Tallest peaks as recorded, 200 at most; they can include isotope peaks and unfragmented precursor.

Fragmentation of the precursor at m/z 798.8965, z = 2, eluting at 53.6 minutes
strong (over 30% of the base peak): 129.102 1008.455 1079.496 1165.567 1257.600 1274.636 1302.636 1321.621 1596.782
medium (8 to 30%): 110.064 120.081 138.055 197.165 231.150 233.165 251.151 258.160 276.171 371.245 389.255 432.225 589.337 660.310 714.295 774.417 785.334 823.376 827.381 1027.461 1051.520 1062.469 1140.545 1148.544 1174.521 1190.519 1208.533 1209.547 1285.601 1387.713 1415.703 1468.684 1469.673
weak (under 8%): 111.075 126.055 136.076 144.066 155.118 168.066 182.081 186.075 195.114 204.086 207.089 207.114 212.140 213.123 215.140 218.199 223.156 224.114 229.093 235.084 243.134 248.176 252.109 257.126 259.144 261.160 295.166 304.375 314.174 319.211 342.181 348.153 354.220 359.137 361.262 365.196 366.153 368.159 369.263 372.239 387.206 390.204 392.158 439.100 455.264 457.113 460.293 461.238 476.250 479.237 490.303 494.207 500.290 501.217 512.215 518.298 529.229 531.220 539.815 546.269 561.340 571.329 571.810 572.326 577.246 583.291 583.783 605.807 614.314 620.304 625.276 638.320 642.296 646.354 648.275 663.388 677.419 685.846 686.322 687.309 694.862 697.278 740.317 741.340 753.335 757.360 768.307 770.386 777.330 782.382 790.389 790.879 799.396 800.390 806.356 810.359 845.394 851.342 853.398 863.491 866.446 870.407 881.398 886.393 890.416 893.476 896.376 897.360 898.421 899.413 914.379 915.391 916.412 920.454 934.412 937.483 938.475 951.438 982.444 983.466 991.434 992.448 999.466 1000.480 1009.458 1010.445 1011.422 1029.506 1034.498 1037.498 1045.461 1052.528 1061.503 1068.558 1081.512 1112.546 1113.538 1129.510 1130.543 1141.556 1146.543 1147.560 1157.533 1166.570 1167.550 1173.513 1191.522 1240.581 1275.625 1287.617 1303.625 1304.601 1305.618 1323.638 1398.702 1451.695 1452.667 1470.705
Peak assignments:
m/z 120.081: imm. F
m/z 136.076: imm. Y
m/z 182.081: y(1)
m/z 215.140: int IE-28
m/z 223.156: int HL-28
m/z 224.114: int NH-28
m/z 229.093: int NN
m/z 233.165: int FI-28
m/z 243.134: int IE
m/z 248.176: a(2)
m/z 251.151: int HL
m/z 252.109: int NH
m/z 257.126: int AGQ
m/z 258.160: b(2)-18
m/z 259.144: b(2)-17
m/z 261.160: int FI
m/z 276.171: b(2)
m/z 295.166: y(2)
m/z 314.174: int IEA
m/z 361.262: a(3)
m/z 365.196: int NHL
m/z 366.153: int NNH
m/z 371.245: b(3)-18
m/z 389.255: b(3)
m/z 390.204: int FIE
m/z 392.158: int YNN
m/z 432.225: y(3)
m/z 461.238: int FIEA
m/z 479.237: int NNHL
m/z 490.303: a(4)
m/z 500.290: b(4)-18
m/z 518.298: b(4)
m/z 546.269: y(4)
m/z 561.340: a(5)
m/z 571.329: b(5)-18
m/z 583.291: b(10)^2
m/z 589.337: b(5)
m/z 646.354: b(6)
m/z 660.310: y(5)
m/z 774.417: b(7)
m/z 790.389: p-17^2
m/z 806.356: y(6)-17
m/z 823.376: y(6)
m/z 920.454: b(8)-17
m/z 934.412: y(7)-17
m/z 937.483: b(8)
m/z 951.438: y(7)
m/z 991.434: y(8)-17
m/z 1008.455: y(8)
m/z 1009.458: y(8) 13C
m/z 1034.498: b(9)-17
m/z 1051.520: b(9)
m/z 1052.528: b(9) 13C
m/z 1062.469: y(9)-17
m/z 1079.496: y(9)
m/z 1147.560: b(10)-18
m/z 1148.544: b(10)-17
m/z 1165.567: b(10)
m/z 1166.570: b(10) 13C
m/z 1190.519: y(10)-18
m/z 1191.522: y(10)-18 13C
m/z 1208.533: y(10)
m/z 1274.636: a(11)
m/z 1285.601: b(11)-17
m/z 1302.636: b(11)
m/z 1304.601: y(11)-17
m/z 1321.621: y(11)
m/z 1387.713: a(12)
m/z 1415.703: b(12)
m/z 1468.684: y(12)
m/z 1596.782: p
Sequences that fit: {"KFIEAGQYNNHLY": "confident"}
Precursor error: +3.3 ppm | Share of listed intensity explained: 56% | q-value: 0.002 | Protein: Disks large homolog 1 (DLG1, Q12959) | Residues: 777-789 | Organism: Homo sapiens | Neutral mass: 1595.778 Da

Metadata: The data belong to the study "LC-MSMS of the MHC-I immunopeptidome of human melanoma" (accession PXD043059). The sample comes from Homo sapiens. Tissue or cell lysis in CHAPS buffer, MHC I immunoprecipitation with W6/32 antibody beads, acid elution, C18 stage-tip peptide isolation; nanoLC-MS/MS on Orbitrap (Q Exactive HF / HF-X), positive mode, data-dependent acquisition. Recorded for this sample: extract: MHC class I immunoprecipitated peptides. No protease digestion was performed before the peptides were measured.